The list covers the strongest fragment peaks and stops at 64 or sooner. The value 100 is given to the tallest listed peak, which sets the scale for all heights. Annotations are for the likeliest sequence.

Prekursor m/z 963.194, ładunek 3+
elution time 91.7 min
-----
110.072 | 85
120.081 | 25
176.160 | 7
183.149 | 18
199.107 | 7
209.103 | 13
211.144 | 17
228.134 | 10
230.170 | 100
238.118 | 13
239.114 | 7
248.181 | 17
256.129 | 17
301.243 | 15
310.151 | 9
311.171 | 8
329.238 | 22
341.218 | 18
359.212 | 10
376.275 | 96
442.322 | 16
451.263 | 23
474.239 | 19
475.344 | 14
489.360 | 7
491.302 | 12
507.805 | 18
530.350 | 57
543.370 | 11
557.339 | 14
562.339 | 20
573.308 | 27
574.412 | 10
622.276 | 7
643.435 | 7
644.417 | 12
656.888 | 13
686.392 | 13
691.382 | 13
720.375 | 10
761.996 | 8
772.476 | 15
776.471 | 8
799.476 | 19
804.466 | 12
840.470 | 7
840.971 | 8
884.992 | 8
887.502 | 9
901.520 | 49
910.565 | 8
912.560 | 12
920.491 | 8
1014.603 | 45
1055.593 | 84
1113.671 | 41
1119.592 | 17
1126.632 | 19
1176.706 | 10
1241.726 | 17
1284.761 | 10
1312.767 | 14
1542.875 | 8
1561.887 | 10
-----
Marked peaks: y1 376.275, y2 491.302, y3 562.339, y4 691.382, y5 804.466, y8 1119.592, b1 329.238, b2 442.322, b3 543.370, b4 644.417, b5 772.476, b6 901.520, b7 1014.603, b8 1113.671, b9 1241.726, b10 1312.767, b14²⁺ 884.992, y6-CH4SO 887.502, y8-CH4SO 1055.593, y9-CH4SO 1126.632, b12-H2O 1542.875, b13-H2O²⁺ 840.470, a1 301.243, int(HA) 209.103, int(VQ) 228.134, int(TH) 239.114, int(THA) 310.151, int(LVQ) 341.218, immonium H 110.072, immonium F 120.081, tag ion 230.170, b13-H2O²⁺ M+1 840.971
Peptide: [TMT6plex]-VLTTQELVQAFTHAPAM[Oxidation]LEADK[TMT6plex] (confident)
PTMs: a TMT 6/10/11-plex tag on the N-terminus, oxidation on M17 and a TMT 6/10/11-plex tag on K22 | Molecular formula: C123[13C]8H213N29[15N]2O39S | Theoretical neutral mass: 2886.5567 Da | Share of listed intensity explained: 65% | Backbone bonds with an ion: 16 of 21 | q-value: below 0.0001 | Species: Equus caballus | Measured neutral mass: 2886.560 Da
Likely also present: [TMT6plex]-EVDILISTALIPGK[TMT6plex] [z=2] - y3 530.350, b3 573.308, y4 643.435, b4 686.392, b5 799.476, b6 912.560, b10 1284.761

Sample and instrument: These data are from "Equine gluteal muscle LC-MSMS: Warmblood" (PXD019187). The sample originates from Equus caballus. Enzyme used for proteolysis: trypsin. Measurements were performed with Q Exactive HF as the instrument.